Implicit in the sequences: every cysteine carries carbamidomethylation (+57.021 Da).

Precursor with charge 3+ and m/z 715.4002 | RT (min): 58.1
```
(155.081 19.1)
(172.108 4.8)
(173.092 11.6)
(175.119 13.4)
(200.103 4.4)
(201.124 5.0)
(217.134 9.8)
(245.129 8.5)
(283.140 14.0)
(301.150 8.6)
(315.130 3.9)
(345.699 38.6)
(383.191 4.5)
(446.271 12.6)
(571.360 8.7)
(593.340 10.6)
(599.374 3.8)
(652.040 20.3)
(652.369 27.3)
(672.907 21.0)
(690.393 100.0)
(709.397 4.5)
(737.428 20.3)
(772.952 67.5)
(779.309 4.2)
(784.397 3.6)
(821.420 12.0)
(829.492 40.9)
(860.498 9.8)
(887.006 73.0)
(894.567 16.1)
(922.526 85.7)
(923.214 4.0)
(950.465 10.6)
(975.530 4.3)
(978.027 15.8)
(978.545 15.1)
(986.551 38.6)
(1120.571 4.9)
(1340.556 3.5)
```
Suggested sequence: ATQADIAEFFRPIIPVSIR - near certain
Modified residues: none; Formula: C99H158N26O27; Theoretical neutral mass: 2143.1790 Da; Observed mass: 2143.179 Da
Fragment assignments: b2-H2O 155.08 | int(QA-CO) 172.11 | b2 173.09 | y1 175.12 | int(QA) 200.10 | int(SI) 201.12 | b3-H2O 283.14 | b3 301.15 | int(QAD) 315.13 | y5 571.36 | y10^2 599.37 | y11^2 672.91 | precursor-H2O^3 709.40 | y12^2 737.43 | y13^2 772.95 | y14^2 829.49 | y15^2 887.01 | y8 894.57 | y16^2 922.53 | y17^2 986.55

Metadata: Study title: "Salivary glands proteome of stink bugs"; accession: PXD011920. Salivary glands of four mature females per species dissected, sonicated in extraction buffer, centrifuged; reduced, alkylated, 2D Clean-Up Kit, in-solution trypsin digestion; nanoLC-ESI Q Exactive Plus, positive mode. Sample conditions: material: salivary glands (mature females); extract: soluble protein, trypsin digest. Protease used: trypsin. The instrument used was Q Exactive Plus.